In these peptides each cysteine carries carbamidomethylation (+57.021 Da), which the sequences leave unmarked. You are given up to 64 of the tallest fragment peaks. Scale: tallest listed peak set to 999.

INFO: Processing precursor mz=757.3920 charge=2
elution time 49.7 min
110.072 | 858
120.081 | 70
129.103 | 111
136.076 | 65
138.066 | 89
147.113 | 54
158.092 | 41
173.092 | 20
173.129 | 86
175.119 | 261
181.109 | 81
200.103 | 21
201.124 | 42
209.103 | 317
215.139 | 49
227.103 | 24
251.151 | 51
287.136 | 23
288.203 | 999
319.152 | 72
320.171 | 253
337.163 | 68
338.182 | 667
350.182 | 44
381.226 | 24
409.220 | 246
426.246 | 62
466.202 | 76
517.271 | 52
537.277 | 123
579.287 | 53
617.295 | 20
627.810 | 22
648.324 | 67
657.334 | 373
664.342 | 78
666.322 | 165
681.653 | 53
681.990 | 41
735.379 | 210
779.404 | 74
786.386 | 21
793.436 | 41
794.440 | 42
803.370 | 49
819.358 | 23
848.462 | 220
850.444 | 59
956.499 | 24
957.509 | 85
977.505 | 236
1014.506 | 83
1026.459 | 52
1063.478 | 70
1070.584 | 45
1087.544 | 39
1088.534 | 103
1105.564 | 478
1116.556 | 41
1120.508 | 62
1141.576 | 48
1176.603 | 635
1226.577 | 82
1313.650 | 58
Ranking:
1) SLHAQEIAFNDIR | very strong, 99%
PTMs: none | Molecular formula: C66H104N20O21 | Theoretical neutral mass: 1512.7685 Da | Precursor error: +0.6 ppm | Matched intensity: 83% | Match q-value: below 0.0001 | Protein: Fused isobutyryl-CoA mutase (icmF, Q1DA41) | Organism: Myxococcus xanthus | Residues the ladder does not order: S1-L2, N10-D11
Identified fragments: 175.119 is y1 | 288.203 is y2 | 517.271 is y4 | 664.342 is y5 | 735.379 is y6 | 848.462 is y7 | 977.505 is y8 | 1105.564 is y9 | 1176.603 is y10 | 1313.650 is y11 | 657.334 is y11^2 | 201.124 is b2 | 338.182 is b3 | 409.220 is b4 | 537.277 is b5 | 666.322 is b6 | 779.404 is b7 | 850.444 is b8 | 1226.577 is b11 | 158.092 is y1-NH3 | 1087.544 is y9-H2O | 1088.534 is y9-NH3 | 648.324 is y11-H2O^2 | 320.171 is b3-H2O | 173.129 is a2 | 381.226 is a4 | 181.109 is internal HA-CO | 200.103 is internal AQ | 209.103 is internal HA | 251.151 is internal LH | 337.163 is internal HAQ | 466.202 is internal HAQE | 110.072 is imm(H) | 120.081 is imm(F)
Probable second peptide in the scan: LDARPQAFDHGPYWESPER, 3+, precursor 757.69. Ions: 803.370 is y6 | 1014.506 is b9 | 1063.478 is y8 | 1120.508 is y9

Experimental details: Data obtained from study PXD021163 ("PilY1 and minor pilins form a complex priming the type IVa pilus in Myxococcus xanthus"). The sample comes from Myxococcus xanthus DK 1622. Sample conditions: strain: DK1622 derivative. Peptides were generated by digestion with trypsin. Acquired on Q Exactive.